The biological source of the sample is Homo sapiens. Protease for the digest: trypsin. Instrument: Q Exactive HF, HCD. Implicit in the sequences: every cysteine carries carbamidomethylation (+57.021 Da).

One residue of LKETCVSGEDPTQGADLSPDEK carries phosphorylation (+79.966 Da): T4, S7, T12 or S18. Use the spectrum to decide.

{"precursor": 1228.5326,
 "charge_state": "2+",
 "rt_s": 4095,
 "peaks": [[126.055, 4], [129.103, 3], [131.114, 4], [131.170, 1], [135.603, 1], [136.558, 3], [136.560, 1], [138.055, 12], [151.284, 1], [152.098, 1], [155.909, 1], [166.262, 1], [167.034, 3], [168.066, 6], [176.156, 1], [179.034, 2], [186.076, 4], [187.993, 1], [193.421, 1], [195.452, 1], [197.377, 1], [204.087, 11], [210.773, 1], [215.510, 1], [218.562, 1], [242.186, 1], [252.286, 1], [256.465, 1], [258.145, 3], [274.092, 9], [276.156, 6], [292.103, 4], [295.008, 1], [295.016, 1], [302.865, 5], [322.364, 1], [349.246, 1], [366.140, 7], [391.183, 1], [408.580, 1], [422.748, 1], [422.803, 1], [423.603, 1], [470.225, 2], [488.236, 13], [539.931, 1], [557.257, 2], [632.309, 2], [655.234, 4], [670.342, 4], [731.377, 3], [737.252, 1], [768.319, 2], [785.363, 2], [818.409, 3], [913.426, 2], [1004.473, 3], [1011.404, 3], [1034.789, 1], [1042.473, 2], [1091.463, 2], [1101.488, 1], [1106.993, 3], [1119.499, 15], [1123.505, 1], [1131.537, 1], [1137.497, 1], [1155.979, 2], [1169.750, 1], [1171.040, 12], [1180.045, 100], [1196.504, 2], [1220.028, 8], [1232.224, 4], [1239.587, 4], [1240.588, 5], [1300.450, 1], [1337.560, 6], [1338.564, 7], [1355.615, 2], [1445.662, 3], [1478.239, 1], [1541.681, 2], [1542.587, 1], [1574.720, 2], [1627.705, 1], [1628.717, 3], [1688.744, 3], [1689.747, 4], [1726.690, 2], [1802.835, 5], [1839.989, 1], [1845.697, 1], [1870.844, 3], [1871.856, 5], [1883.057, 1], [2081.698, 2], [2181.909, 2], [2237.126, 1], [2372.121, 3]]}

The modification lies on S18, hence LKETCVSGEDPTQGADLS[Phospho]PDEK. The site that agrees with y5 at 655.234, y9 at 1011.404 and b13 at 1445.662 is S18 and not T12. Localization to S18 is in line with y5 at 655.234, b10 at 1119.499 and y12 at 1337.560; localization to S7 is not. The modification must be on S18, not on T4, to fit y5 at 655.234, b10 at 1119.499 and y12 at 1337.560.

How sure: almost certain
What each peak is:
- y1-H2O, 129.103
- b2, 242.186
- y2-H2O, 258.145
- y2, 276.156
- y3, 391.183
- y4-H2O, 470.225
- y4, 488.236
- y5-H3PO4, 557.257
- b5, 632.309
- y5, 655.234
- y6-H3PO4, 670.342
- b6, 731.377
- y6, 768.319
- y7-H3PO4, 785.363
- b7, 818.409
- y9-H3PO4, 913.426
- b9, 1004.473
- y9, 1011.404
- b10-H2O, 1101.488
- b10, 1119.499
- p-NH3 2+, 1220.028
- y12-H3PO4, 1239.587
- y12-H3PO4 M+1, 1240.588
- y12, 1337.560
- y12 M+1, 1338.564
- b13, 1445.662
- y16-H3PO4, 1627.705
- y16-H3PO4 M+1, 1628.717
- b16, 1688.744
- b16 M+1, 1689.747
- b18-H3PO4, 1870.844
- b18-H3PO4 M+1, 1871.856